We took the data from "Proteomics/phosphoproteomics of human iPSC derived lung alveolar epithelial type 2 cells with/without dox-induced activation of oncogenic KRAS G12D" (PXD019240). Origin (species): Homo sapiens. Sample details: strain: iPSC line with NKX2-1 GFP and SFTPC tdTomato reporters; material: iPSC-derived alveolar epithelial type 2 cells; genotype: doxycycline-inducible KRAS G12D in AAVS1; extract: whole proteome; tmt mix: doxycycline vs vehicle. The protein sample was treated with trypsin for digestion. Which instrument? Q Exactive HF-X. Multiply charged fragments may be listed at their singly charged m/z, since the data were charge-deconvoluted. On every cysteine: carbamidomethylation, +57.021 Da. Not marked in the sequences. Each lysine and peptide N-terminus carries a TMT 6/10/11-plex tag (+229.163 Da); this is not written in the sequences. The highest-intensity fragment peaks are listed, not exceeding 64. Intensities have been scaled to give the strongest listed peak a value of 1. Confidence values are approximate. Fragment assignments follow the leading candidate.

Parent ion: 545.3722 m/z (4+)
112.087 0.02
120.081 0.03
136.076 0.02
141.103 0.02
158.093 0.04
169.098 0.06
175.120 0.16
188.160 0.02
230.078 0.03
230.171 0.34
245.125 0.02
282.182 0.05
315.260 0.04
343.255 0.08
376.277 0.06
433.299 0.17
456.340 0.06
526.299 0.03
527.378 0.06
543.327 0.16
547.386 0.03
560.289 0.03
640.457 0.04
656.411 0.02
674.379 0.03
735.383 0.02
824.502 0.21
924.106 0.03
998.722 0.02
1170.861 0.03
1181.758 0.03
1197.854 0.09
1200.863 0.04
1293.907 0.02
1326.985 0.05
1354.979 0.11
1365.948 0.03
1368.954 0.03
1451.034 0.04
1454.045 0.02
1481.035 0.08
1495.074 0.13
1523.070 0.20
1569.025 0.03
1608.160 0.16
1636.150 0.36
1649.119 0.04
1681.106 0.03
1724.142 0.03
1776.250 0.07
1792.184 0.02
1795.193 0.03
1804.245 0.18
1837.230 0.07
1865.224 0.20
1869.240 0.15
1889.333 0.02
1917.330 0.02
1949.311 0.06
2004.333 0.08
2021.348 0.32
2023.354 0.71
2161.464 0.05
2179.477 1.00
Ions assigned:
| m/z | ion |
|---|---|
| 175.120 | y1 +R |
| 543.327 | y5 |
| 656.411 | y6 +L |
| 824.502 | y8 +PA |
| 1181.758 | y9 +K |
| 343.255 | b1 +L |
| 456.340 | b2 +L |
| 527.378 | b3 +A |
| 640.457 | b4 +L |
| 1354.979 | b6 +KK |
| 1523.070 | b8 +PA |
| 1636.150 | b9 +L |
| 1804.245 | b11 +PA |
| 1917.330 | b12 +L |
| 158.093 | y1-NH3 |
| 245.125 | y2-NH3 |
| 526.299 | y5-NH3 |
| 315.260 | a1 |
| 1326.985 | a6 |
| 1495.074 | a8 |
| 1608.160 | a9 |
| 1776.250 | a11 |
| 1889.333 | a12 |
| 282.182 | internal PAL |
| 112.087 | R-NH3 immonium |
| 230.171 | cleaved tag |
Best match: LLALKKPALPALSR
Chance of being right: 99%
Modifications: only the fixed ones
Molecular formula: C94[13C]12H187N22[15N]3O22
Mass error: +0.0 ppm
Bonds covered: 11 of 13
Organism: Homo sapiens
Residues the ladder does not order: P7-A8, P10-A11